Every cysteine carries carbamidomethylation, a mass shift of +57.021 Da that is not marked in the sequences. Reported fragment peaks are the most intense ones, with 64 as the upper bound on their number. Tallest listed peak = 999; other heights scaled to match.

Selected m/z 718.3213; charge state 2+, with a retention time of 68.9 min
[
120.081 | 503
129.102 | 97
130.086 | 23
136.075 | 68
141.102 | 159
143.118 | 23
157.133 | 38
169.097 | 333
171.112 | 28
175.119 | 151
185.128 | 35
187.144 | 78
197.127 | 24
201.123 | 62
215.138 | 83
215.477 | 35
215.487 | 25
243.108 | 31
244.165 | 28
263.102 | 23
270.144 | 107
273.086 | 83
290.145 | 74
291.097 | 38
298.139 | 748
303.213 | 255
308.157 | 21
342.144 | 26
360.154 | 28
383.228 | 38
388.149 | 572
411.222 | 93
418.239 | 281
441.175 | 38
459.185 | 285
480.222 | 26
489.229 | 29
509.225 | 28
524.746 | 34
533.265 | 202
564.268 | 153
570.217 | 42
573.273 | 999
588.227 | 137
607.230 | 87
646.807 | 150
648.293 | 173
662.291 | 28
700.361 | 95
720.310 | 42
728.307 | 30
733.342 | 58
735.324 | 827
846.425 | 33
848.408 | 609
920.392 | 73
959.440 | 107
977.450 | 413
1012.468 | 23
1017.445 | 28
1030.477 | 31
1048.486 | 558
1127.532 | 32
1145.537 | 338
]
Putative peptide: [Formyl]-DFPAEISDDDRK
ID confidence: likely
Next best: none in contention
Fragment annotation: y2 303.213, y3 418.239, y4 533.265, y5 648.293, y6 735.324, y7 848.408, y8 977.450, y8^2+ 489.229, y9 1048.486, y9^2+ 524.746, y10 1145.537, y10^2+ 573.273, y11^2+ 646.807, b2 291.097, b3 388.149, b4 459.185, b5 588.227, y1-18 129.102, y1-17 130.086, y8-18 959.440, y8-18^2+ 480.222, y9-18 1030.477, y10-18 1127.532, y10-18^2+ 564.268, b2-18 273.086, b4-18 441.175, b5-18 570.217, a2 263.102, a3 360.154, int PA-28 141.102, int PA 169.097, int IS 201.123, int PAE 298.139, int PAEI 411.222, imm. F 120.081

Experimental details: Proteins were subjected to digestion with trypsin. The instrument in this experiment was Q Exactive HF.